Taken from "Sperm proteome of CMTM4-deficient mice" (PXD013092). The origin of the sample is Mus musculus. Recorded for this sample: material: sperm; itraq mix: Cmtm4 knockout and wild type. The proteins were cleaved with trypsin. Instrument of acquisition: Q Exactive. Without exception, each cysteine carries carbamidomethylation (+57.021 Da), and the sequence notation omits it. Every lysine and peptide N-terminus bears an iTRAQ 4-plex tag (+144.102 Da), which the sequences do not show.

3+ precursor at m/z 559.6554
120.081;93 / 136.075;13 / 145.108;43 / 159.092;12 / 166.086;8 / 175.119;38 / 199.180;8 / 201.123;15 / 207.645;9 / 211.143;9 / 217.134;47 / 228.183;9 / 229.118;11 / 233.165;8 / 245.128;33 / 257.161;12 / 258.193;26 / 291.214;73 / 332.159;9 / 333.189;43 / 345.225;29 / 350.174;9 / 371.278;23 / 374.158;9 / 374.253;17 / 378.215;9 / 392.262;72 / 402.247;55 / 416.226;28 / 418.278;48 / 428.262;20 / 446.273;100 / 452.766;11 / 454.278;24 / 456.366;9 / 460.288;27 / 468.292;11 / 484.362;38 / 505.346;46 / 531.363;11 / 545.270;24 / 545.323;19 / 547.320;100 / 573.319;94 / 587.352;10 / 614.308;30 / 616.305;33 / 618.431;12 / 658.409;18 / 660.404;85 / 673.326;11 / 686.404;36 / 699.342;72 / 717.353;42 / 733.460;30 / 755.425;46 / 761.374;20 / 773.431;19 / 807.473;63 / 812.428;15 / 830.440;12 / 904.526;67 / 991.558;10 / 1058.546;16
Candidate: ISPMLSPFISSVVR, secure
Theoretical neutral mass: 1675.9453 Da | Error: -0.6 ppm | Share of listed intensity explained: 42% | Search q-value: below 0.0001 | Observed mass: 1675.944 Da | Residues the ladder does not order: P3-M4, S11-V13
Annotated peaks:
120.081 → F immonium
145.108 → whole tag
175.119 → y1
257.161 → y2-NH3
258.193 → b1
332.159 → SPF internal
345.225 → b2
452.766 → y8(2+)
460.288 → y4
545.323 → a4
547.320 → y5
573.319 → b4
658.409 → a5
660.404 → y6
686.404 → b5
755.425 → b6-H2O
773.431 → b6
807.473 → y7
904.526 → y8
991.558 → y9